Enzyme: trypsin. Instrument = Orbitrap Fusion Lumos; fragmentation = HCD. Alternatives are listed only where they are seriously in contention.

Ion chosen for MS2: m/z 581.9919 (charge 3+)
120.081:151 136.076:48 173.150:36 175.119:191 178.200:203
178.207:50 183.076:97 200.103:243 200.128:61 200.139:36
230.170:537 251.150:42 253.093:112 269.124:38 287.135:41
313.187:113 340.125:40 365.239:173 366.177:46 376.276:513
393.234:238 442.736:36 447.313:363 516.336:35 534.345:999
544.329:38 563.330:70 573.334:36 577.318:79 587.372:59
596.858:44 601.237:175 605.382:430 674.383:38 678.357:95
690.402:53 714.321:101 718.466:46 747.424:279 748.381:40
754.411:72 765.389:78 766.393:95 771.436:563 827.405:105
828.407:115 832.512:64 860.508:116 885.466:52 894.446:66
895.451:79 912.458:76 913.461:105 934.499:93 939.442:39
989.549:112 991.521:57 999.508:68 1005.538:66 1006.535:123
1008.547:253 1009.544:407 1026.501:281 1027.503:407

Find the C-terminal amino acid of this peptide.
Lysine [K].

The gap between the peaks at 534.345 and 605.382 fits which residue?
Between the peaks lies a gap of 71.037, matching alanine (A), for which the residue mass is 71.037.

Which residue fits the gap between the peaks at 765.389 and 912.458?
Observed difference: 147.069. Matching residue: phenylalanine (F). Residue mass: 147.068.

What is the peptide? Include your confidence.
1. AQIIHDSFNLASAK[+229.1629] 0.99

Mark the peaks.
- 120.081: immonium F
- 183.076: b2-NH3
- 200.103: b2
- 230.170: intact tag
- 313.187: b3
- 340.125: internal HDS
- 366.177: internal IHD
- 376.276: y1
- 447.313: y2
- 516.336: y3-H2O
- 534.345: y3
- 563.330: b5
- 587.372: y4-H2O
- 605.382: y4
- 678.357: b6
- 718.466: y5
- 765.389: b7
- 832.512: y6
- 894.446: b8-H2O
- 912.458: b8
- 1026.501: b9